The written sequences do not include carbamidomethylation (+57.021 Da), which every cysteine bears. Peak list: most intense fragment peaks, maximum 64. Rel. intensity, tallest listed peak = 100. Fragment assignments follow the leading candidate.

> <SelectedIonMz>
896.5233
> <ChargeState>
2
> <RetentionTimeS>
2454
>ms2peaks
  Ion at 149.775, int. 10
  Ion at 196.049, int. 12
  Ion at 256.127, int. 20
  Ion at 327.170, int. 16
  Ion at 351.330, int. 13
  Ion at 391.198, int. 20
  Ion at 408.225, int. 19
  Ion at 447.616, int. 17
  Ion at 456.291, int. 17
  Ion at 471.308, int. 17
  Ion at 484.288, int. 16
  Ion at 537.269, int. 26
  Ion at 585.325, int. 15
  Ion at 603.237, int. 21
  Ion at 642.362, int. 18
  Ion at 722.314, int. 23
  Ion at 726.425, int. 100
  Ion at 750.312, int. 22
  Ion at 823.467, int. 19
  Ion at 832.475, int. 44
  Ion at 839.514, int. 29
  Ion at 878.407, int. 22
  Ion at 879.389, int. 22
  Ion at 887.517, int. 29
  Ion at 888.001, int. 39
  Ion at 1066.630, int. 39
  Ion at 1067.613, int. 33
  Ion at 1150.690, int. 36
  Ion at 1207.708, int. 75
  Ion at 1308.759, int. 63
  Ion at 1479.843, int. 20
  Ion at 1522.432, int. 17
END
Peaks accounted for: 471.308 [y4], 726.425 [y7 +PGT], 839.514 [y8 +L], 1150.690 [y11 +PTL], 1207.708 [y12 +G], 1308.759 [y13 +T], 832.475 [y17++], 484.288 [b5], 585.325 [b6 +T], 642.362 [b7 +G], 1066.630 [b11], 823.467 [b17++], 456.291 [a5], 887.517 [parent-H2O++], 888.001 [parent-NH3++], 256.127 [int. TGP]
Peptide matches:
1. KGQGLTGPTLLPGTPARK (strong)
Monoisotopic mass: 1791.0367 Da
Explained intensity: 65%
Bonds covered: 8 of 17
From protein: Peroxisomal bifunctional enzyme (EHHADH, Q08426)
Location: 535-552
Protein's organism: Homo sapiens
Observed mass: 1791.032 Da

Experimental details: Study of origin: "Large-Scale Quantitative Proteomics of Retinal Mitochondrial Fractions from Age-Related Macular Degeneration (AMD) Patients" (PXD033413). Source species: Homo sapiens. Conditions of this sample: material: retinal pigment epithelium, organelle-enriched fraction; clinical group: no AMD (Minnesota Grading System stage 1). The protease here was trypsin. Data acquired on Orbitrap Fusion Lumos.